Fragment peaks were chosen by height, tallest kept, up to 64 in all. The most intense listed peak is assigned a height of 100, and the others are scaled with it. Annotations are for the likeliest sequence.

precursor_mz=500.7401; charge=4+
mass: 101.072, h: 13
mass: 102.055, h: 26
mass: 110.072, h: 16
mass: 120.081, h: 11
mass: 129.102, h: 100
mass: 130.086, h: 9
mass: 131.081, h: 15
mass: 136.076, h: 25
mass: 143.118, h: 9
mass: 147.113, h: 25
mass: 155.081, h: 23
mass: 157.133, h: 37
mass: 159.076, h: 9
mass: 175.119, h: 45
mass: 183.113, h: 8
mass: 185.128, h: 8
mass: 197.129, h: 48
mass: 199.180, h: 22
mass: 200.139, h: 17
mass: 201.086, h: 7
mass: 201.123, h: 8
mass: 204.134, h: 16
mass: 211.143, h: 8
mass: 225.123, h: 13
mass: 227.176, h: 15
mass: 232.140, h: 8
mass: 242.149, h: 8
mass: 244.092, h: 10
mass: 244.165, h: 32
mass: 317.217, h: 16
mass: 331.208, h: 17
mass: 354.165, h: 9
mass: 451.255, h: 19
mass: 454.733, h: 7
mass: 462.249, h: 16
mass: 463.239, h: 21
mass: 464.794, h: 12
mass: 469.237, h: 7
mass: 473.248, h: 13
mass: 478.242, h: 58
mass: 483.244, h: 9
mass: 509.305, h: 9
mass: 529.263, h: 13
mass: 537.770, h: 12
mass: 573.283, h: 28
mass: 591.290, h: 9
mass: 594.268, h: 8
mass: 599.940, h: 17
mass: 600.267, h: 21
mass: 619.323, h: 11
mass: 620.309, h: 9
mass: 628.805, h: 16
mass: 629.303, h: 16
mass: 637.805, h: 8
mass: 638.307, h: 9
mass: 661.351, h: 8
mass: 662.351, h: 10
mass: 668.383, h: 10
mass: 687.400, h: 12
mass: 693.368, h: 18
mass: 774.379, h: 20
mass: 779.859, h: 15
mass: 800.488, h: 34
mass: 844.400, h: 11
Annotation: y1 = 175.119, y2 = 232.140, y3 = 331.208, y4 = 462.249, y5 = 591.290, y13^2 = 779.859, b2 = 185.128, b5 = 529.263, y5-H2O = 573.283, a2 = 157.133, Imm-Q = 101.072, Imm-E = 102.055, Imm-H = 110.072
ID: ALQESSHREWGQEMVGR 99%
Cleavages seen: 8 of 16
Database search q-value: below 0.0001
Protein: Synaptic vesicle 2-related protein (Svop, Q8BFT9)

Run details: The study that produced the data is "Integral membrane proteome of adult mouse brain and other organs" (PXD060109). Species: Mus musculus. Recorded for this sample: genotype: wild type; material: forebrain; extract: integral membrane fraction (carbonate-extracted); time: adult. Enzyme: trypsin.